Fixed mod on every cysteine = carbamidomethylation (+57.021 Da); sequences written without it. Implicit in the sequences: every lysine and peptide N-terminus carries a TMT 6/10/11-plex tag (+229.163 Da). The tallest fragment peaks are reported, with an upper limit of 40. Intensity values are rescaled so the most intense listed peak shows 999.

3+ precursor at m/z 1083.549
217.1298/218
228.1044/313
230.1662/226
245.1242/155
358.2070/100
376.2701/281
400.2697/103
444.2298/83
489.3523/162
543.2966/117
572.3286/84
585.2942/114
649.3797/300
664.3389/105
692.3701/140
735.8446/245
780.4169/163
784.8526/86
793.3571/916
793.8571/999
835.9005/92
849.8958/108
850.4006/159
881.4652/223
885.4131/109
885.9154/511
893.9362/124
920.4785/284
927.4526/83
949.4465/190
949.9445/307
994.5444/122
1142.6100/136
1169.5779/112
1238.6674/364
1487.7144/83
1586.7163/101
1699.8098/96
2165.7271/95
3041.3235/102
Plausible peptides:
  GREPEEIEWDDLAQLPFLTMCIK 0.99
Elemental formula: C140[13C]8H232N32[15N]2O43S2
Calculated mass: 3247.6663 Da
Protein: Leukotriene-B4 omega-hydroxylase 3 (Cyp4f14, Q9EP75)
Protein's organism: Mus musculus
Ion assignments:
- 217.1298: PF-CO internal
- 230.1662: whole tag
- 245.1242: PF internal
- 358.2070: LPF internal
- 376.2701: y1
- 489.3523: y2
- 572.3286: b3
- 585.2942: b8(2+)
- 649.3797: y3
- 735.8446: b10(2+)
- 780.4169: y4
- 784.8526: b11-NH3(2+)
- 793.3571: b11(2+)
- 793.8571: b11(2+) isotope
- 849.8958: b12(2+)
- 850.4006: b12(2+) isotope
- 881.4652: y5
- 885.4131: b13(2+)
- 927.4526: b6
- 949.4465: b14(2+)
- 949.9445: b14(2+) isotope
- 994.5444: y6
- 1169.5779: b8
- 1238.6674: y8

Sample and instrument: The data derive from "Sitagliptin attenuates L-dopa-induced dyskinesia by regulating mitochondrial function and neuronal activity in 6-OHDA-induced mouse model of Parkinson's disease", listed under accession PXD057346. The biological material was derived from Mus musculus. The sample: run type: fraction series; material: striatum; mixed conditions: vehicle + L-dopa and sitagliptin + L-dopa; fraction: fraction 07. Cleaved with trypsin. Run on Orbitrap Exploris 240, fragmented with HCD.